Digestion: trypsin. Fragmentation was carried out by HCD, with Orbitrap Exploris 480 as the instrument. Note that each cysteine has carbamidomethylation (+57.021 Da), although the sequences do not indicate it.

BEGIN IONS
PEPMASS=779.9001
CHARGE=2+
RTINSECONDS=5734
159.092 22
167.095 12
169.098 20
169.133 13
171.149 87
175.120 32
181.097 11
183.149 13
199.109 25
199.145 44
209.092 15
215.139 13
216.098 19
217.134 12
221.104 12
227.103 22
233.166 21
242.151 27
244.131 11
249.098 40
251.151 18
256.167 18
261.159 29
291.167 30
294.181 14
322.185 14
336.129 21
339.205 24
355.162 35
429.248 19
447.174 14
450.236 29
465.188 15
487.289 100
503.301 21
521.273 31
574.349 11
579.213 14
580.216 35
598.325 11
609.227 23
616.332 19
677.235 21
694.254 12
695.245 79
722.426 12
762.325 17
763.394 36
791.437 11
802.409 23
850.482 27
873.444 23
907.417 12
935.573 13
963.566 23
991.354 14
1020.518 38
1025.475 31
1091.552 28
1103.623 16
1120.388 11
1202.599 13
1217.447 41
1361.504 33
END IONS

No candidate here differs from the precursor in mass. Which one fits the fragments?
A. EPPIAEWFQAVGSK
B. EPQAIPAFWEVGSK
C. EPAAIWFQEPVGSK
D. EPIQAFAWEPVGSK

Select D (EPIQAFAWEPVGSK). Matching the b and y ions to the spectrum gives 2 for A, 4 for B, 4 for C and 8 for D.

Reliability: 0.99
Matched peaks: 291.167: y3; 487.289: y5; 616.332: y6; 802.409: y7; 873.444: y8; 1020.518: y9; 1091.552: y10; 227.103: b2; 598.325: y6-H2O; 1202.599: y11-NH3; 209.092: b2-H2O; 450.236: b4-H2O; 521.273: b5-H2O; 199.109: a2; 244.131: internal VGS; 339.205: internal PIQ; 159.092: imm W